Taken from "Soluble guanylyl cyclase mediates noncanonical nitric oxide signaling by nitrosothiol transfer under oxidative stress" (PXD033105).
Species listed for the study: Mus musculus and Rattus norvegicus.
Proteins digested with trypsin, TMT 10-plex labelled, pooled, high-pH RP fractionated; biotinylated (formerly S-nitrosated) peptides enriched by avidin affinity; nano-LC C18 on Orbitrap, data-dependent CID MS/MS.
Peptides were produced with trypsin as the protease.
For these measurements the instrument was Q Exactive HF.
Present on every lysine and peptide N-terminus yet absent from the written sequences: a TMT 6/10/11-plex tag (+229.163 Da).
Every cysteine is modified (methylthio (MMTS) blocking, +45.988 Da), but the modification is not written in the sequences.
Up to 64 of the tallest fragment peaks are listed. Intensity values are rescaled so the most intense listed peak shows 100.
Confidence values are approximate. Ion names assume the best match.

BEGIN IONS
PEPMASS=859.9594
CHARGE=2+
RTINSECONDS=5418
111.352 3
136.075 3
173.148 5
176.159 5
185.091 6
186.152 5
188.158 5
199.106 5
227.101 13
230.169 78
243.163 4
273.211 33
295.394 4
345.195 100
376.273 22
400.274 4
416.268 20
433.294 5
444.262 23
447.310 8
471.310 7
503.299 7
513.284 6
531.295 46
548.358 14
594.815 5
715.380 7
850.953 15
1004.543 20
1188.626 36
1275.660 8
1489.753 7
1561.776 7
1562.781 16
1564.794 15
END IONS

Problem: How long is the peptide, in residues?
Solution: A total of 12 residues.

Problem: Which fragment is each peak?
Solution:
m/z 376.273: y1
m/z 447.310: y2
m/z 548.358: y3
m/z 1004.543: y7
m/z 1188.626: y9
m/z 594.815: y9++
m/z 1275.660: y10
m/z 345.195: b1
m/z 444.262: b2
m/z 531.295: b3
m/z 715.380: b5
m/z 513.284: b3-H2O
m/z 416.268: a2
m/z 503.299: a3
m/z 850.953: prec-H2O++
m/z 185.091: int SP
m/z 199.106: int PE-CO
m/z 227.101: int PE
m/z 230.169: cleaved tag

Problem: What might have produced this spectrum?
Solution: DVSPSPETETAK 0.99

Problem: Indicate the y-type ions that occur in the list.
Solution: y1, y2, y3, y7, y9 and y10.